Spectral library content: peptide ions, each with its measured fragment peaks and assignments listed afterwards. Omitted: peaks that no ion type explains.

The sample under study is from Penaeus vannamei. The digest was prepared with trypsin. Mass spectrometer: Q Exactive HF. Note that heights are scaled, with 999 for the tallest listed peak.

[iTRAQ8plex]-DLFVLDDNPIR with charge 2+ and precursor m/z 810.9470
* ion at 175.119, 422 <y1>
* ion at 183.149, 165 <int. PI-CO>
* ion at 211.144, 123 <int. PI>
* ion at 213.160, 58 <int. VL>
* ion at 368.229, 153 <y3-NH3>
* ion at 385.256, 135 <y3>
* ion at 420.234, 999 <b1>
* ion at 482.271, 143 <y4-NH3>
* ion at 499.299, 807 <y4>
* ion at 505.324, 74 <a2>
* ion at 533.319, 281 <b2>
* ion at 614.327, 389 <y5>
* ion at 652.394, 82 <a3>
* ion at 680.389, 286 <b3>
* ion at 729.359, 94 <y6>
* ion at 779.458, 184 <b4>
* ion at 802.445, 46 <parent-NH3^2+>
* ion at 842.437, 140 <y7>
* ion at 892.542, 55 <b5>
* ion at 941.507, 135 <y8>
* ion at 1007.565, 99 <b6>
* ion at 1088.573, 189 <y9>
* ion at 1122.596, 125 <b7>
* ion at 1201.659, 318 <y10>
* ion at 1236.639, 70 <b8>
Probability correct: 99%

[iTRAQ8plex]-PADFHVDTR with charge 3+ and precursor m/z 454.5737
* ion at 110.071, 868 <H immonium>
* ion at 175.119, 257 <y1>
* ion at 276.166, 999 <y2>
* ion at 314.164, 205 <y5^2+>
* ion at 391.192, 93 <y3>
* ion at 473.297, 61 <b2>
* ion at 490.260, 239 <y4>
* ion at 588.326, 343 <b3>
* ion at 627.323, 130 <y5>
* ion at 735.397, 120 <b4>
Probability correct: 99%